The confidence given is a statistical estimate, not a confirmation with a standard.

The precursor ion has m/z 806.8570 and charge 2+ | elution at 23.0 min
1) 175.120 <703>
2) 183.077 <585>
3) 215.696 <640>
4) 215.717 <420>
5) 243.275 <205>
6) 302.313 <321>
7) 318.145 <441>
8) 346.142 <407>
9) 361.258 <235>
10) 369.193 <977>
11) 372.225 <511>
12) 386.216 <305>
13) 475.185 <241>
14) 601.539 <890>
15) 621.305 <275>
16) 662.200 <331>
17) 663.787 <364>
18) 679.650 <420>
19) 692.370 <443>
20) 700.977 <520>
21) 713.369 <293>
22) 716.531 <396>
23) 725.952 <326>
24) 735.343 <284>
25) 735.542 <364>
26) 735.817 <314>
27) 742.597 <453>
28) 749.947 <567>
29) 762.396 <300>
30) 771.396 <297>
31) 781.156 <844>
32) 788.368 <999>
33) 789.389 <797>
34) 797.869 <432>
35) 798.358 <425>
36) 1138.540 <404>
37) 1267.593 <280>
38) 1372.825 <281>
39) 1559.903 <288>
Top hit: [Formyl]-GPYESGSGHSSGLGHR [tentative, 40%]
Observed mass: 1611.699 Da
Interpreted peaks: 175.120 (y1+); 183.077 (b2+); 318.145 (a3+); 346.142 (b3+); 475.185 (b4+); 713.369 (y7+); 798.358 (parent-NH3++); 1138.540 (y12+); 1267.593 (y13+)

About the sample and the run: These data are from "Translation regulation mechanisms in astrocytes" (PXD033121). Sample species: Mus musculus. Protein digestion was performed with trypsin. Spectra from Q Exactive HF, fragmentation method HCD.